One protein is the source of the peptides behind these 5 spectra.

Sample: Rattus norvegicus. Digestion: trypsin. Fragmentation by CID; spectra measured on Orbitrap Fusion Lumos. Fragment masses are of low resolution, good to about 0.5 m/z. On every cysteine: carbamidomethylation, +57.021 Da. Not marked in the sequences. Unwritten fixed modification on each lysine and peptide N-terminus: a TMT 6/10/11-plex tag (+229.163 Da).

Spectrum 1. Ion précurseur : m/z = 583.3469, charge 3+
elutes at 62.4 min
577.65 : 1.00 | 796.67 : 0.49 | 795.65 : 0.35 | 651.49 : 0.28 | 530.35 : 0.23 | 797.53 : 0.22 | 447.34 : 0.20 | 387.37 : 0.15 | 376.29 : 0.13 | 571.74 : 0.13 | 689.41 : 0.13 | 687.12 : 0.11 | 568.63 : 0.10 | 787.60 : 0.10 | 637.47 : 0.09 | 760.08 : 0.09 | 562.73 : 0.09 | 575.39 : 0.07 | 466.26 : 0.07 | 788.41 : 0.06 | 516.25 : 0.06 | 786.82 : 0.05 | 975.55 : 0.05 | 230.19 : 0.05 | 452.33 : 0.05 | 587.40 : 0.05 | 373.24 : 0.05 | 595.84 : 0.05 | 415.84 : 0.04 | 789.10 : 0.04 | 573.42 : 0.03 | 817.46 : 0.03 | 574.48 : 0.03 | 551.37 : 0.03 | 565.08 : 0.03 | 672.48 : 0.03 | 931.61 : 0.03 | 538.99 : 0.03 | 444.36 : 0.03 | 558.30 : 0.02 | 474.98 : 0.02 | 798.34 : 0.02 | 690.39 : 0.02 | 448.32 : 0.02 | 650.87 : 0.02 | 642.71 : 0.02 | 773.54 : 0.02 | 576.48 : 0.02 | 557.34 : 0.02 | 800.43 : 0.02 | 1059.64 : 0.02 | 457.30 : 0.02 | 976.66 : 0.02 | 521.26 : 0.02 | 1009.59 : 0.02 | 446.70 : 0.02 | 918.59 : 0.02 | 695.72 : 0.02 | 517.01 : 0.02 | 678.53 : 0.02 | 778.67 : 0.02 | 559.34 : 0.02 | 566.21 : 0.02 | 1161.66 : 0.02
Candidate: KGEGTQNQAK (confident, 99%)
Marked peaks:
376.29 y1
387.37 b3++
415.84 b4++
447.34 y2
448.32 y2 13C
466.26 b5++
530.35 b6++
557.34 y3-H2O
575.39 y3
576.48 y3 13C
577.65 p-H2O+++
651.49 b8++
672.48 y4-NH3
687.12 b9++
689.41 y4
690.39 y4 13C
773.54 b3
800.43 y5-NH3
817.46 y5
918.59 y6
931.61 b5
975.55 y7
976.66 y7 13C
1059.64 b6
1161.66 y9

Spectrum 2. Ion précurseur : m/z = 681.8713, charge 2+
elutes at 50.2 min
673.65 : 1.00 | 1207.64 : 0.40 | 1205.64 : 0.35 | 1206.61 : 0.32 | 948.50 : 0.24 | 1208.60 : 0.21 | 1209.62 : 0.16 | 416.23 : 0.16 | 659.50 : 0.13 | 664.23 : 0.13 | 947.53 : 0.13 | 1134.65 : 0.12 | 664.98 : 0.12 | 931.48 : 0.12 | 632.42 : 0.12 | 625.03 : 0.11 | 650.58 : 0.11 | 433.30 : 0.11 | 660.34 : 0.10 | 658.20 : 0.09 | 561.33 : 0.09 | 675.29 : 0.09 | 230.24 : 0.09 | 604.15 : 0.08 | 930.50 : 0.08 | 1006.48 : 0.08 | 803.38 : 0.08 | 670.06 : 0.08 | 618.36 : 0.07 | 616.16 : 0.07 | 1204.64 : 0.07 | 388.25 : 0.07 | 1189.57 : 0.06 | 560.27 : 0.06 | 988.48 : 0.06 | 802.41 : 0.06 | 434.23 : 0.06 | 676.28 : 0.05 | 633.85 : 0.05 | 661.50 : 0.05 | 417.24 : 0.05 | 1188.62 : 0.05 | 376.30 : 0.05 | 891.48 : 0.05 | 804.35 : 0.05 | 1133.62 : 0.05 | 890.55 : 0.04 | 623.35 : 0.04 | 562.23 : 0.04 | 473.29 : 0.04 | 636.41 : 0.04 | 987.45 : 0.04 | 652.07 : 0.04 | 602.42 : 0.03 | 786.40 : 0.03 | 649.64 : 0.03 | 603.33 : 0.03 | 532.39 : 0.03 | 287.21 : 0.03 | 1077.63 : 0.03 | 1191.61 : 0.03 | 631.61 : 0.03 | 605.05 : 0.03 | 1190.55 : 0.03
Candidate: GEGSQNQGK (confident, 99%)
Marked peaks:
287.21 b1
376.30 y1
388.25 a2
416.23 b2
417.24 b2 13C
433.30 y2
473.29 b3
532.39 a4
560.27 b4
561.33 y3
562.23 y3 13C
675.29 y4
786.40 y5-NH3
802.41 b6
803.38 y5
804.35 y5 13C
890.55 y6
930.50 b7 or y7-NH3
947.53 y7
987.45 b8

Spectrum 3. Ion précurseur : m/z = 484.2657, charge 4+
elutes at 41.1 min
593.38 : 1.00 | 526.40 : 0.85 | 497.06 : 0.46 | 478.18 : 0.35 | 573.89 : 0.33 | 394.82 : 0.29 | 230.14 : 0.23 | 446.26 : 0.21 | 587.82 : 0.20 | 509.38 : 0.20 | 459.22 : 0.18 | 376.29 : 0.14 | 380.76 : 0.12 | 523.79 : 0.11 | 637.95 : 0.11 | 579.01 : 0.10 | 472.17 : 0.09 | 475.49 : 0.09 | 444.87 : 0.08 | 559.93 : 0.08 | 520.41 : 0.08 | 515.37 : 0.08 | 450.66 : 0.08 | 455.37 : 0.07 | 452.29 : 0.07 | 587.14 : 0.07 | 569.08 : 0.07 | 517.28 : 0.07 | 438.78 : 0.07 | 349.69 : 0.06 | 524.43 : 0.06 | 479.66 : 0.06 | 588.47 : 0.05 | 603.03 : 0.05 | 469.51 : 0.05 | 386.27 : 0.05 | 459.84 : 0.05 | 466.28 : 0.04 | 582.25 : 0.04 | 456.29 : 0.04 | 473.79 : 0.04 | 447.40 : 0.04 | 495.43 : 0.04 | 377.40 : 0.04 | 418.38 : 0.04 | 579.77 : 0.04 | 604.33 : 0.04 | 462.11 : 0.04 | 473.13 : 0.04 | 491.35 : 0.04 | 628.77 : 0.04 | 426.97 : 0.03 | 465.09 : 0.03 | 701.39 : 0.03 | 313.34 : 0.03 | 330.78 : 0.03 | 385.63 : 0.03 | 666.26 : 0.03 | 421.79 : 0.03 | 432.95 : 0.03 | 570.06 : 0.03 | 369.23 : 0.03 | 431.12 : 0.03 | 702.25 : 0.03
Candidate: SEASRQEEQQRK (confident, 99%)
Marked peaks:
376.29 y1
377.40 y1 13C
380.76 b5++
394.82 y4++
446.26 b2
447.40 b2 13C
459.22 y5++
497.06 y10+++
509.38 b7++
517.28 b3
523.79 y6++
573.89 b8++
579.01 y7-H2O++
587.82 y7++
604.33 b4
637.95 b9++

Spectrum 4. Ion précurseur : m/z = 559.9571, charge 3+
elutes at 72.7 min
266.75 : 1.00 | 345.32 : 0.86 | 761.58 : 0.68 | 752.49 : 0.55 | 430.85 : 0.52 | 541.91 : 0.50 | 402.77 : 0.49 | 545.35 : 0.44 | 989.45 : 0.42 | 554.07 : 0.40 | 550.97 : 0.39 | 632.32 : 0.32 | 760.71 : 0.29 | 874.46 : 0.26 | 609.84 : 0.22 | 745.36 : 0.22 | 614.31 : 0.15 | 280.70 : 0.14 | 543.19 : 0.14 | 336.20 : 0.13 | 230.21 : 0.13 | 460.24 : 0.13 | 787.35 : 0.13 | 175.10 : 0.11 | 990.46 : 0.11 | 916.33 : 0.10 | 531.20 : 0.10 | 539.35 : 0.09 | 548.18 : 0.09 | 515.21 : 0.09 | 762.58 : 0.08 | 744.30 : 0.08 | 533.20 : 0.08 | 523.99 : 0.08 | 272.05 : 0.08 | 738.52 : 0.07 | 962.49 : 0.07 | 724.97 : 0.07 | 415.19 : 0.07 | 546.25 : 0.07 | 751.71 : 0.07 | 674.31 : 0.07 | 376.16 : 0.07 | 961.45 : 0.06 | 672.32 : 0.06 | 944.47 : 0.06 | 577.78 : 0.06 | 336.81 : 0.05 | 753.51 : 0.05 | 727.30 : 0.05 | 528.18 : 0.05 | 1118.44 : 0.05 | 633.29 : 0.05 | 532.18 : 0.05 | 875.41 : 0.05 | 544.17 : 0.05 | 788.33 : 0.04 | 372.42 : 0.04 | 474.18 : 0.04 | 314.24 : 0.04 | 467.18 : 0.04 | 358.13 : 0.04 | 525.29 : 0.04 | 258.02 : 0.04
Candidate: TEATLEDEQTRR (confident, 99%)
Marked peaks:
175.10 y1
280.70 y4++
314.24 y2-NH3
345.32 y5++
402.77 y6++
415.19 y3-NH3
460.24 b2
467.18 y7++
515.21 y8-NH3++ or y8-H2O++
523.99 y8++
531.20 b3
532.18 b3 13C
543.19 y4-NH3
544.17 y4-NH3 13C
550.97 b8-H2O++
554.07 p-H2O+++
609.84 y10++
614.31 b4-H2O
632.32 b4
633.29 b4 13C
672.32 y5-NH3
727.30 b5-H2O
745.36 b5
752.49 b11++
787.35 y6-NH3
788.33 y6-NH3 13C
874.46 b6
875.41 b6 13C
989.45 b7
990.46 b7 13C
1118.44 b8

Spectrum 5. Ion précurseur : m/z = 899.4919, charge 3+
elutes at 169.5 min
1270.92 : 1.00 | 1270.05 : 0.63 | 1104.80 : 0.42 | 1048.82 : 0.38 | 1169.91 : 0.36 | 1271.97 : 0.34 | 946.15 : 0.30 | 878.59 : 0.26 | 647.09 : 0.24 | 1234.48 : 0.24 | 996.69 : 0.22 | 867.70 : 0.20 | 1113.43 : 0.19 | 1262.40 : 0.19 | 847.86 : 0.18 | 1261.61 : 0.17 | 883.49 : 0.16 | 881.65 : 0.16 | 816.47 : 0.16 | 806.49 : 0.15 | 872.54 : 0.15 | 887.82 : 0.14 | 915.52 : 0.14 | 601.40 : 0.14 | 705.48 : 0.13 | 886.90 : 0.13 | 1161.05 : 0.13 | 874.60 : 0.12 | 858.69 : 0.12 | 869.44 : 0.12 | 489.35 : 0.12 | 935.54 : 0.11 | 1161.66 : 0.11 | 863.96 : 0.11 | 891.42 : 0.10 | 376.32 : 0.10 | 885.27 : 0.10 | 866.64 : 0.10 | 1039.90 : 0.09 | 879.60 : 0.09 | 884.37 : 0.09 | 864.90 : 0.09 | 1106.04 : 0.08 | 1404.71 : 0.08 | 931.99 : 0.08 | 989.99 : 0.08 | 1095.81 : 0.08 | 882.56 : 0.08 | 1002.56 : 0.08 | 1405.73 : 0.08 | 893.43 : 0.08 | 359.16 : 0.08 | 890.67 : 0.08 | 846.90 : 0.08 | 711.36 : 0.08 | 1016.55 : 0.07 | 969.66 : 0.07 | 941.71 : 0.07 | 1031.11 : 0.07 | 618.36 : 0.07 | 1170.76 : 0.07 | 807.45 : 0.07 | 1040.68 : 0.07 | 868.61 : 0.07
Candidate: ELESQVSCLEKETSELK (confident, 99%)
Marked peaks:
359.16 b1
376.32 y1
489.35 y2
601.40 b3
618.36 y3
647.09 y7++
705.48 y4
711.36 y8++
806.49 y5
807.45 y5 13C
816.47 b5
847.86 y10++
872.54 b11-H2O++
881.65 b11++
891.42 y11++
915.52 b6
935.54 y6
946.15 b12++
1002.56 b7
1031.11 b14-H2O++
1048.82 y14++
1095.81 b15-H2O++
1104.80 b15++
1113.43 y15++
1169.91 y16++
1404.71 b10
1405.73 b10 13C

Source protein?
Ribosome-binding protein 1 (Rrbp1, F1M853).

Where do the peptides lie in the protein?
KGEGTQNQAK (260-269), GEGSQNQGK (562-570), SEASRQEEQQRK (892-903), ELESQVSCLEKETSELK (1038-1054), TEATLEDEQTRR (1340-1351).

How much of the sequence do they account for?
In residues: 60 of 1453, or 4%.